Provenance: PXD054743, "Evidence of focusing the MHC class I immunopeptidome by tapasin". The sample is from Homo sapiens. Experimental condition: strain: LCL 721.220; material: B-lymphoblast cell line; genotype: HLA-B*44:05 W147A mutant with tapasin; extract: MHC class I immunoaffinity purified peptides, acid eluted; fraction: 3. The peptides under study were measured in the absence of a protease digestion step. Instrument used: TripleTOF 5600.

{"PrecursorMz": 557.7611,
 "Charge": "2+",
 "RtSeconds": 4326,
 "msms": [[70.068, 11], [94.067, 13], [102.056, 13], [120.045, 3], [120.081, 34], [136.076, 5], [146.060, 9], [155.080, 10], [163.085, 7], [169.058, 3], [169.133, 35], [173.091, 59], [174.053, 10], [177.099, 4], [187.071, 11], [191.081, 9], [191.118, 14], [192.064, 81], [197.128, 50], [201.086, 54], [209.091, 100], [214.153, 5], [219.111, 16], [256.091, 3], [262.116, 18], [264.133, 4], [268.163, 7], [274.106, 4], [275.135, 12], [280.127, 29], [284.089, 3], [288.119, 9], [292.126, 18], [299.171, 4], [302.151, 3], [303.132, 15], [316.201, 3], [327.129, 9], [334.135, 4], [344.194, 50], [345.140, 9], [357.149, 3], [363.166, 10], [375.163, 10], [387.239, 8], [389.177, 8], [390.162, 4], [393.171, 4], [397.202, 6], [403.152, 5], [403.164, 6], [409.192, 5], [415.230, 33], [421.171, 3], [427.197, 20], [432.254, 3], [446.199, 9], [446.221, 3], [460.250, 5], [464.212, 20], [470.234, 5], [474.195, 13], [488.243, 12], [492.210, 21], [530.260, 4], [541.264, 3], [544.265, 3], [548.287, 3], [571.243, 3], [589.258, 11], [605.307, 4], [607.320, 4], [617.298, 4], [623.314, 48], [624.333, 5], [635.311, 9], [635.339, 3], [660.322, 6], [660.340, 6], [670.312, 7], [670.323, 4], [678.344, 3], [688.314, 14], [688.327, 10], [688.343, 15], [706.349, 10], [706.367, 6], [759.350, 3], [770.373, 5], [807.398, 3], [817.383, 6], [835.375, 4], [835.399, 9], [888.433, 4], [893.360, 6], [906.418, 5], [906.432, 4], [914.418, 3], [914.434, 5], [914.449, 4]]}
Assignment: unidentified